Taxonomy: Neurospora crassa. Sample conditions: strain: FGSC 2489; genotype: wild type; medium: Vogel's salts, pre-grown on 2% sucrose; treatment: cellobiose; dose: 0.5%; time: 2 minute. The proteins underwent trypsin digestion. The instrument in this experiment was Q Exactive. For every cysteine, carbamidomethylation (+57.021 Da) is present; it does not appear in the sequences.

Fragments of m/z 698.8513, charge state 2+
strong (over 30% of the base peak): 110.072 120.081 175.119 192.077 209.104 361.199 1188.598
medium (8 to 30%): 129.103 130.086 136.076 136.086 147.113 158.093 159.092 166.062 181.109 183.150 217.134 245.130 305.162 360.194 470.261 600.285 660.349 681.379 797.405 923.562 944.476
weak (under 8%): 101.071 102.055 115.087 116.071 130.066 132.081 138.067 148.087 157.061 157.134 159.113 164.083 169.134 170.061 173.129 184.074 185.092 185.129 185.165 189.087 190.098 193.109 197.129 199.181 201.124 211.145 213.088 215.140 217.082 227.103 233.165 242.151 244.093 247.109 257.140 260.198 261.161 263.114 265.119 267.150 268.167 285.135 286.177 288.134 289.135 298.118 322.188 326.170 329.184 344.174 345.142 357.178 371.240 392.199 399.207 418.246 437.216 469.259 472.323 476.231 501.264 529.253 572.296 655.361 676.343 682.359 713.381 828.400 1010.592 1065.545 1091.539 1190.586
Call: AHPFFHAIDWR
Assignment confidence: 99%
PTMs: none
Precursor mass error: +3.2 ppm
Share of listed intensity explained: 55%
Backbone bonds with an ion: 8 of 10
Taxon: Neurospora crassa
Measured neutral mass: 1395.688 Da
Stretches of unproven order: A1-H2, A7-I8
Peak assignments:
y2	361.199
b2	209.104
imm(H)	110.072
y1	175.119
y9	1188.598
imm(F)	120.081
a2	181.109
internal-PF	245.130
y6	797.405
imm(W)	159.092
internal-PF-CO	217.134
y5	660.349
y7	944.476
y1-NH3	158.093
internal-FH	285.135
internal-HAID	437.216
y8	1091.539
internal-HAI	322.188
internal-PFF	392.199
internal-AI	185.129
internal-FHAI	469.259
y6++	399.207
internal-HPFF	529.253
internal-PFFHAI	713.381
internal-AI-CO	157.134
y2-NH3	344.174
internal-FH-CO	257.140
y3	476.231